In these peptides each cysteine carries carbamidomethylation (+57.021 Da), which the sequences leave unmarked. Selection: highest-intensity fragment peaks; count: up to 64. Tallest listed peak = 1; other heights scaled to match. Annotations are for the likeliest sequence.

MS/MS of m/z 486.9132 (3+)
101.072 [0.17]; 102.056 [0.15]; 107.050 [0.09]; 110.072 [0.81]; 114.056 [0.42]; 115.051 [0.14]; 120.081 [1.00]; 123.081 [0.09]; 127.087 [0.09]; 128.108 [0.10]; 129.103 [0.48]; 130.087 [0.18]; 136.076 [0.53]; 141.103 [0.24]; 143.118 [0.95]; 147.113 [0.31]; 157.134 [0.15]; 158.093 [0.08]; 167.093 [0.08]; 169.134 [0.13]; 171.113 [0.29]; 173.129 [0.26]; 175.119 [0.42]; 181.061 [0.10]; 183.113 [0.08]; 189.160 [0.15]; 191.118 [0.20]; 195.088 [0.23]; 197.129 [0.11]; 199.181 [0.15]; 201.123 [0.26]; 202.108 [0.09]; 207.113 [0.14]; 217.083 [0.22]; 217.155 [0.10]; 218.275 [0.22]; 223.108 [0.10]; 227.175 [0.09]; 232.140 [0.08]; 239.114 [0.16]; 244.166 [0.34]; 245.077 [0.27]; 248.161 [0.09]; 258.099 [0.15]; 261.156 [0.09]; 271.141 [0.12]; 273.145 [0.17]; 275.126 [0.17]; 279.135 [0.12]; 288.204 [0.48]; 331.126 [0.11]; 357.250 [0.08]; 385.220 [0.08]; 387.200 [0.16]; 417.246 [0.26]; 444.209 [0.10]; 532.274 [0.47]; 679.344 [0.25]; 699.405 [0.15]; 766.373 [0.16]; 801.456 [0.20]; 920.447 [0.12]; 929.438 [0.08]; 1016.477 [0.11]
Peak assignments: Imm-E 102.056, Imm-F 120.081, Imm-Y 136.076, y1-NH3 158.093, a2 173.129, y1 175.119, b2-H2O 183.113, b2 201.123, y2 288.204, y3 417.246, y4 532.274, y5 679.344, y6 766.373, y7 929.438, y8 1016.477
Putative IDs: {"VTK[GG]SYSFDEIR": "99%"}
Modifications: a diglycine remnant of ubiquitin on K3; Chemical formula: C64H99N17O22; Calculated mass: 1457.7151 Da; Error: +1.9 ppm; Intensity explained: 33%; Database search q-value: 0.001; Source protein: Nicotinamide phosphoribosyltransferase (NAMPT, P43490); Protein positions: 467-477; Precursor neutral mass: 1457.718 Da; Order not shown by the fragments: V1-T2

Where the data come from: The origin of the sample is Homo sapiens. Conditions of this sample: strain: U2OS; material: cells; treatment: MG132 (proteasome inhibitor); dose: 10 µM; time: 4 h; medium: DMEM with 10% fetal bovine serum; extract: diGly (K-ε-GG) antibody enrichment; fraction: pool P1. Digestion: trypsin. Fragmentation by HCD; spectra measured on Q Exactive.